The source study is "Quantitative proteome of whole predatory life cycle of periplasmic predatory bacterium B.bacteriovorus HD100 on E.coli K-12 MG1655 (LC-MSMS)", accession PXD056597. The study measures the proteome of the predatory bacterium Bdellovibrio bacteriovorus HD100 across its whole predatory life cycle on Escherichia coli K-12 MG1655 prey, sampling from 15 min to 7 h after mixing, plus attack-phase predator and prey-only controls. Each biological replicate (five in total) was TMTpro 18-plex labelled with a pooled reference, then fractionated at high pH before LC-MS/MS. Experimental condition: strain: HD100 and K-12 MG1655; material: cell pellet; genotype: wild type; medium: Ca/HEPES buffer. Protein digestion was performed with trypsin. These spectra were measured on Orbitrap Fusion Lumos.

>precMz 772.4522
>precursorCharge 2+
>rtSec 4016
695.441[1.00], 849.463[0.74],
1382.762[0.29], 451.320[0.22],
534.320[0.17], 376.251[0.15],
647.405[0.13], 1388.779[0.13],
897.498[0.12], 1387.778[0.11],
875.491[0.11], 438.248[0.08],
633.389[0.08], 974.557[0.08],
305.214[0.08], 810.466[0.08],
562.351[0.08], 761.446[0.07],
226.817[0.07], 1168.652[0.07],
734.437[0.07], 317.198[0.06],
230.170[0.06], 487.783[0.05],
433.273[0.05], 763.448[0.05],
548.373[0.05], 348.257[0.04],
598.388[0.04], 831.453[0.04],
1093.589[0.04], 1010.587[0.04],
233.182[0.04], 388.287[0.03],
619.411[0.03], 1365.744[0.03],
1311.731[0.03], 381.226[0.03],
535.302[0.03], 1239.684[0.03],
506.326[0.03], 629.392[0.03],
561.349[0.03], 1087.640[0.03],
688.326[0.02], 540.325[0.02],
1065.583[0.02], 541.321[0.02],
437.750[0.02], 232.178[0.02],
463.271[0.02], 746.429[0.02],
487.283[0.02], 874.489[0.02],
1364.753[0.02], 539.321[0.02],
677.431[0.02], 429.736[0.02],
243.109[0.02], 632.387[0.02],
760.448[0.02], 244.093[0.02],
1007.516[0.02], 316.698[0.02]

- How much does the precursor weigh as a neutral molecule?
  First m/z − 1.00728, then × 2: 1542.890 Da.

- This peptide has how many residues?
  9 residues.

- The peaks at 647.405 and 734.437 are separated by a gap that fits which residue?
  Gap 87.032: serine (S), residue mass 87.032.

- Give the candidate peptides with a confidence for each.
  [TMTpro]-AGTISDPFK[TMTpro] (0.99)

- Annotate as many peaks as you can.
  intact tag at 305.214 | a1 at 348.257 | b1 at 376.251 | b2 at 433.273 | y1 at 451.320 | a3 at 506.326 | b3 at 534.320 | y2 at 598.388 | a4 at 619.411 | b4-H2O at 629.392 | b4 at 647.405 | y3-H2O at 677.431 | y3 at 695.441 | b5 at 734.437 | parent-H2O++ at 763.448 | y4 at 810.466 | b6-H2O at 831.453 | b6 at 849.463 | y5 at 897.498 | y6 at 1010.587 | a8 at 1065.583 | b8 at 1093.589 | y8 at 1168.652

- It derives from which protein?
  Alanine--tRNA ligase (alaS, P61698), residues 181 to 189.

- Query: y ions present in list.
  y1, y2, y3, y4, y5, y6 and y8.

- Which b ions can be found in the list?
  b1, b2, b3, b4, b5, b6 and b8.

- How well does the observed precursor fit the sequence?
  m/z (calc) = 772.4524; error = -0.3 ppm.